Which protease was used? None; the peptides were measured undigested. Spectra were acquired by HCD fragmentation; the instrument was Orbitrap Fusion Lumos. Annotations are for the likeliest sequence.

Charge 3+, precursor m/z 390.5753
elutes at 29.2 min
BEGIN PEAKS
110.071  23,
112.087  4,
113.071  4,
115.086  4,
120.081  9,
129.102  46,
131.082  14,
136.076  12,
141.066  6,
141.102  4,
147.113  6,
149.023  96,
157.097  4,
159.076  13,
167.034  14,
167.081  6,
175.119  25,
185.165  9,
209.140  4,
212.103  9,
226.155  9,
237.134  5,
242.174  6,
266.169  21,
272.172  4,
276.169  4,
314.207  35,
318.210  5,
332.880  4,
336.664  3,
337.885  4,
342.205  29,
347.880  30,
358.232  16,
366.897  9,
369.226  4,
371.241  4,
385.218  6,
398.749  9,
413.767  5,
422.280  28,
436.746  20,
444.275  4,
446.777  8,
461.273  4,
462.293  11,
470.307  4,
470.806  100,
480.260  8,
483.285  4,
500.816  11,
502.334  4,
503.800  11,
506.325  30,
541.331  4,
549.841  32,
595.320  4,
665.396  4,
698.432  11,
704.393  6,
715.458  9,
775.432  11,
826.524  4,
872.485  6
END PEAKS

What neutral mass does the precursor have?
M = (m/z − 1.00728) × 3 = 1168.704 Da.

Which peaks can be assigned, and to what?
175.119 (y1), 276.169 (y2), 715.458 (y6), 358.232 (y6^2), 422.280 (y7^2), 470.806 (y8^2), 314.207 (y8^3), 506.325 (y9^2), 337.885 (y9^3), 549.841 (y10^2), 366.897 (y10^3), 159.076 (b2), 698.432 (y6-NH3), 826.524 (y7-NH3), 413.767 (y7-NH3^2), 462.293 (y8-NH3^2), 541.331 (y10-NH3^2), 141.066 (b2-H2O), 212.103 (b3-H2O), 131.082 (a2), 371.241 (int. LRT), 112.087 (imm. R-NH3)

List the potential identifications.
ASAPKGILRTR
Reliability: 99%